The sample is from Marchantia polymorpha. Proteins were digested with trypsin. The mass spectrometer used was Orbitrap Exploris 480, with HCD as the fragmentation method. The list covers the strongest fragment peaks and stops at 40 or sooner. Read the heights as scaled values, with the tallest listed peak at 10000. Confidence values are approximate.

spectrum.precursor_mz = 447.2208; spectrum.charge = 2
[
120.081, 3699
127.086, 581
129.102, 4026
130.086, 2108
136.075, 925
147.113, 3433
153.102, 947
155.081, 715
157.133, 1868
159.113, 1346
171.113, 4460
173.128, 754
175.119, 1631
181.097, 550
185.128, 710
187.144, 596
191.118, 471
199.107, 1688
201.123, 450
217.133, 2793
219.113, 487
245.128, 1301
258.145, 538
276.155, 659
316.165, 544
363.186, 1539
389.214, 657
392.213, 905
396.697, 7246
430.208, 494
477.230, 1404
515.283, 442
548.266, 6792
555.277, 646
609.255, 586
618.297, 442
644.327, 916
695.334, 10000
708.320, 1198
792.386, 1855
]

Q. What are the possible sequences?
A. TPFANSEK
Match confidence: almost certain

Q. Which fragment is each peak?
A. 120.081 -> imm(F); 129.102 -> y1-H2O; 130.086 -> y1-NH3; 147.113 -> y1; 171.113 -> a2; 181.097 -> b2-H2O; 191.118 -> internal FA-CO; 199.107 -> b2; 217.133 -> internal PF-CO; 219.113 -> internal FA; 245.128 -> internal PF; 258.145 -> y2-H2O; 276.155 -> y2; 316.165 -> internal PFA; 363.186 -> y3; 396.697 -> y7^2; 430.208 -> internal PFAN; 477.230 -> y4; 548.266 -> y5; 695.334 -> y6; 792.386 -> y7

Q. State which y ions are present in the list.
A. y1, y2, y3, y4, y5, y6 and y7.